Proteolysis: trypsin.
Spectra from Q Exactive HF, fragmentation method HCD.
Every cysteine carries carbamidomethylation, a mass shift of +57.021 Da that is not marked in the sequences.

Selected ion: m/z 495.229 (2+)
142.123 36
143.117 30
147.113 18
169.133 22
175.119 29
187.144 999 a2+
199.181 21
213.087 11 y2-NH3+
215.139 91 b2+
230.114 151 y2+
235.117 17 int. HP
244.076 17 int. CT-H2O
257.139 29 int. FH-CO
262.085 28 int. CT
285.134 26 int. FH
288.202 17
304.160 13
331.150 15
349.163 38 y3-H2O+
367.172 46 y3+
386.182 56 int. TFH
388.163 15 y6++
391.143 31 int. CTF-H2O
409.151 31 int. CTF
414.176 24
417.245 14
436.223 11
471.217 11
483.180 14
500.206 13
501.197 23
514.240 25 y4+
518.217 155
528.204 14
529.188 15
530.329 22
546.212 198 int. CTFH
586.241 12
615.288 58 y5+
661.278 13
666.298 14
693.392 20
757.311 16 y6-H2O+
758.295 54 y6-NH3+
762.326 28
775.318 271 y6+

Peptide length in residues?
Length: 8 residues.

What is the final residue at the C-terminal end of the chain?
Residue: asparagine (N).

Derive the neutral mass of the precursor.
988.443 Da = 2 × (m/z − 1.00728).

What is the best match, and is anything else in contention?
* TICTFHPN	0.99

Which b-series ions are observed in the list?
b2.

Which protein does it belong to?
Plasma kallikrein (Klkb1, P26262), residues 229 to 236.

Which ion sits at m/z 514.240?
Identity of m/z 514.240: y4+ - the last 4 residues (FHPN), charge 1+.

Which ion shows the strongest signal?
The peak at m/z 187.144 is assigned to a2+, which represents the first 2 residues (TI), charge 1+, minus CO.